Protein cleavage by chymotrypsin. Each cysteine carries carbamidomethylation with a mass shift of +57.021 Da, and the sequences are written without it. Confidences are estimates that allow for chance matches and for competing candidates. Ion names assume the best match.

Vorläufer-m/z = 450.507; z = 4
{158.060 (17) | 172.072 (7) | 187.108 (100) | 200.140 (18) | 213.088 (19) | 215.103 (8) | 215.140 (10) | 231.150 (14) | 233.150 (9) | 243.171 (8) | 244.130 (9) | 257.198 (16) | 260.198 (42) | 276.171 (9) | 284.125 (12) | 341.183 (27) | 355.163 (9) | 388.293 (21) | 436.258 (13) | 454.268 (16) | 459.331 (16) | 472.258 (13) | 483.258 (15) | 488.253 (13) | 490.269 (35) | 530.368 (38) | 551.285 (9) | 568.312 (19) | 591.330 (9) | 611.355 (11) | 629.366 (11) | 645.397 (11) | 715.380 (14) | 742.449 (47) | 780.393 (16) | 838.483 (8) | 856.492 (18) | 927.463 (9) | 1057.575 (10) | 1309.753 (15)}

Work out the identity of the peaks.
y2 (260.20), y3 (388.29), y4 (459.33), y5 (530.37), y6 (645.40), y7 (742.45), y8 (856.49), y12 (1309.75), b2 (215.10), b4 (490.27), b9 (1057.58), y2-NH3 (243.17), y8-H2O (838.48), a2 (187.11), AK internal (200.14), PD internal (213.09), DK internal (244.13), KK internal (257.20), KF internal (276.17), PDA internal (284.13), PDK internal (341.18), PDAA internal (355.16), PDKI internal (454.27), PDAAK internal (483.26), KFPD internal (488.25), PDKIN internal (568.31), PDAAKK internal (611.36)

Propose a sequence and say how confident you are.
DVKFPDKINPDAAKKL
Assignment confidence: 0.99

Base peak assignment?
Identity of m/z 187.108: a2 - the first 2 residues (DV), charge 1+, minus CO.

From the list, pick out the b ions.
b2, b4 and b9.